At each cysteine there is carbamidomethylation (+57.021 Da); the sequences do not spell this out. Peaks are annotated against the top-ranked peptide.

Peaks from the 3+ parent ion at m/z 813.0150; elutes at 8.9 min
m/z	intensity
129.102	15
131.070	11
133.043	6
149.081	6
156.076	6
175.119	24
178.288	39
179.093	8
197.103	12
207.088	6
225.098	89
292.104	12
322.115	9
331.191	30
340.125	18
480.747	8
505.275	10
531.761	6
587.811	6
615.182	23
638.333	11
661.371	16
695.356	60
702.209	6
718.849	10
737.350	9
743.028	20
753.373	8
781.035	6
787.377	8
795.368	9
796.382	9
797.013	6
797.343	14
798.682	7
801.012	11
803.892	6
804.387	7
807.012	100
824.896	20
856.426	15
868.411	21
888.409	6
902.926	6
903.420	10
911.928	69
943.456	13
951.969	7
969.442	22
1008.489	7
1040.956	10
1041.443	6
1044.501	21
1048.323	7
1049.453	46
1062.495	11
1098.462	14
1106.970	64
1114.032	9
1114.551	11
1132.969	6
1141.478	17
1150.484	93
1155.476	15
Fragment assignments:
mz,ion
133.043,C(cam) immonium
175.119,y1
197.103,a2
207.088,b2-H2O
225.098,b2
322.115,b3-H2O
331.191,y6++
340.125,b3
480.747,y9++
505.275,y5
587.811,y11++
615.182,b5
638.333,y12++
661.371,y6
695.356,y13++
702.209,b6
787.377,y15-H2O++
796.382,y15++
807.012,precursor-H2O+++
824.896,y16++
856.426,y8-NH3
868.411,y17++
902.926,y18-H2O++
903.420,y18-NH3++
911.928,y18++
943.456,y9-NH3
969.442,y19++
1040.956,y20-NH3++
1044.501,y10-NH3
1048.323,b10
1049.453,y20++
1098.462,y21-NH3++
1106.970,y21++
1141.478,y22-H2O++
1150.484,y22++
Call: HSDCDSSGSDNTLTSPDRATGTR
Match confidence: 0.99
PTMs: only the fixed ones | Molecular formula: C92H149N33O43S | Calculated mass: 2436.0208 Da | Explained intensity: 75%

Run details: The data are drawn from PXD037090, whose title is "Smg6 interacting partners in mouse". Source species: Mus musculus. Sample details: material: chromatoid body from testis; genotype: Smg6 germ-cell conditional knockout (Ngn3-Cre); extract: DDX4 immunoprecipitation (chromatoid body isolation). The enzyme used for digestion was trypsin. Fragmentation by HCD; spectra measured on LTQ Orbitrap Elite.